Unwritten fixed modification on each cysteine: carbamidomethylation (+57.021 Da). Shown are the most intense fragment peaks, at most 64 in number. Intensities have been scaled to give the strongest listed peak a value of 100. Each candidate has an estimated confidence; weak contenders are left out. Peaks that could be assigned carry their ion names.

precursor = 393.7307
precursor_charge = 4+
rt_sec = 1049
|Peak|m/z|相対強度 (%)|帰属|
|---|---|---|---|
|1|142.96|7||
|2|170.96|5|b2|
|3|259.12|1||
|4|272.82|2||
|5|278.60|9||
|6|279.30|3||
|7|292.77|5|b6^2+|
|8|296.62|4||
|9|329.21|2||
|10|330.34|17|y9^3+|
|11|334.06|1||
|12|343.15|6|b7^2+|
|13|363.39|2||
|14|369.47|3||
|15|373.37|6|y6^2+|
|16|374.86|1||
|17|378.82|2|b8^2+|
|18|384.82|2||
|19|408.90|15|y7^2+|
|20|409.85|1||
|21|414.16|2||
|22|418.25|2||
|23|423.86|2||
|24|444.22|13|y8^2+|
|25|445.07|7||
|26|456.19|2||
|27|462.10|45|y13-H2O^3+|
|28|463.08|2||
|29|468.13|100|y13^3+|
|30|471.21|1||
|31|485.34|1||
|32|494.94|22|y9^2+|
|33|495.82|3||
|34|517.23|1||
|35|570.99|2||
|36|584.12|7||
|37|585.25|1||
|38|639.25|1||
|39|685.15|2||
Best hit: GIDKAVTAAVEELKK
Probability: 99%
Competing matches: none
PTMs: none
Chemical formula: C69H122N18O23
Monoisotopic mass: 1570.8930 Da
Precursor mass error: +0.4 ppm
Intensity explained: 76%
Bond coverage: 5 of 14
Order not shown by the fragments: G1-I2, D3-V6, V10-K15

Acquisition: Protease for the digest: trypsin. Recorded on LTQ Orbitrap. Fragment m/z values are accurate only to about 0.5.